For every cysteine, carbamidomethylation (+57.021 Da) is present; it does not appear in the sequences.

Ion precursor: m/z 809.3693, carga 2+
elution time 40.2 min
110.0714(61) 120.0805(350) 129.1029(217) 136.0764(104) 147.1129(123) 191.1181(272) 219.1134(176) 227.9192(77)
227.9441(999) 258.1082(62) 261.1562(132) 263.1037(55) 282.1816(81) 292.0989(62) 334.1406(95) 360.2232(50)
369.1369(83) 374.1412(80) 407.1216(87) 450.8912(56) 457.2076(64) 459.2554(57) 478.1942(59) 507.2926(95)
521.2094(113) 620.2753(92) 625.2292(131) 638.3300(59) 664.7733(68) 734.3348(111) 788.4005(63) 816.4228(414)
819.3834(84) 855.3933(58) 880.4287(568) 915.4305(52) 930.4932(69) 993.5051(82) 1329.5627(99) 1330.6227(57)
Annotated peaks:
- y1 +K, 147.11
- y2 +N, 261.16
- y3 +V, 360.22
- y4 +F, 507.29
- y7 +PM(ox)E, 880.43
- y8 +I, 993.51
- b2 +AF, 219.11
- b3 +D, 334.14
- b5 +SG, 478.19
- b6 +M(ox), 625.23
- y1-H2O, 129.10
- y7-CH4SO, 816.42
- a2, 191.12
- int(SGM(ox)), 292.10
- int(PM(ox)E), 374.14
- int(DSGM(ox)), 407.12
- int(PM(ox)EF), 521.21
- int(PM(ox)EFV), 620.28
- Imm-F, 120.08
Candidate: AFDSGM(ox)IPM(ox)EFVNK - very high, 99%
Molecular formula: C71H108N16O23S2
Calculated monoisotopic mass: 1616.7215 Da
Explained intensity: 57%
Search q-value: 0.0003
Observed mass: 1616.724 Da
Order not shown by the fragments: A1-F2, S4-G5, P8-E10

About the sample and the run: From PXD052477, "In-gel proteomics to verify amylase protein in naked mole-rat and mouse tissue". The study's record names Mus musculus and Heterocephalus glaber. Sample conditions: extract: in-gel tryptic digest. Proteins were cut into peptides with trypsin. Mass spectrometer: Orbitrap Exploris 480. Fragmentation method: HCD.